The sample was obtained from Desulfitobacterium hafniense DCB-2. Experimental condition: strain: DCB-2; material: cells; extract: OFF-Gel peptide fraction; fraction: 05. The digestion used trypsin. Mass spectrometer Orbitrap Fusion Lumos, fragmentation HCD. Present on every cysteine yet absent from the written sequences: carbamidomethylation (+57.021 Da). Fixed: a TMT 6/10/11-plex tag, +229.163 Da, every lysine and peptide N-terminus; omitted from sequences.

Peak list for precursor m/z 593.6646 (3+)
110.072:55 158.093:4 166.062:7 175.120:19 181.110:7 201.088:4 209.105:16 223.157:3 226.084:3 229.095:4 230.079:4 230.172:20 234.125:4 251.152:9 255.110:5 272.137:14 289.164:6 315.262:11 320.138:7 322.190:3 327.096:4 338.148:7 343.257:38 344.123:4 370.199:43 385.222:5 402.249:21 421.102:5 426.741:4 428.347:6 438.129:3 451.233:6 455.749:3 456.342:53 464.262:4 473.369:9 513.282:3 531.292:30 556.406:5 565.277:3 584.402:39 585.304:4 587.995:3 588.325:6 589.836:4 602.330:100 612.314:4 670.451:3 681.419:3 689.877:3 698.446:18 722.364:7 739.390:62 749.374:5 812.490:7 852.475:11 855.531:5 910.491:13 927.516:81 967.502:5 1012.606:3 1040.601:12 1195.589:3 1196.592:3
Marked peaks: 175.120 y1 +R | 289.164 y2 +N | 402.249 y3 +I | 531.292 y4 +E | 602.330 y5 +A | 739.390 y6 +H | 370.199 y6 2+ | 852.475 y7 +I | 426.741 y7 2+ | 967.502 y8 +D | 1195.589 y10 +NN | 343.257 b1 +L | 456.342 b2 +L | 584.402 b3 +Q | 698.446 b4 +N | 812.490 b5 +N | 927.516 b6 +D | 1040.601 b7 +I | 158.093 y1-NH3 | 272.137 y2-NH3 | 385.222 y3-NH3 | 513.282 y4-H2O | 585.304 y5-NH3 | 722.364 y6-NH3 | 681.419 b4-NH3 | 910.491 b6-NH3 | 315.262 a1 | 428.347 a2 | 556.406 a3 | 670.451 a4 | 1012.606 a7 | 587.995 p-NH3 3+ | 181.110 internal HA-CO | 201.088 internal AE | 209.105 internal HA | 223.157 internal IH-CO | 229.095 internal NN | 230.079 internal ND | 251.152 internal IH | 320.138 internal HAE-H2O | 322.190 internal IHA | 338.148 internal HAE | 344.123 internal NND | 451.233 internal IHAE | 110.072 imm. H | 230.172 tag ion | 1196.592 y10 isotope
Match: LLQNNDIHAEINR
Probability: 99%
Not ruled out: none
PTMs: only the fixed ones; Elemental formula: C73[13C]4H128N23[15N]O24; Monoisotopic mass: 1777.9638 Da; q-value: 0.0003; Neutral mass: 1777.972 Da; Peptide ends: one end was not made by the enzyme; Order taken from the database: none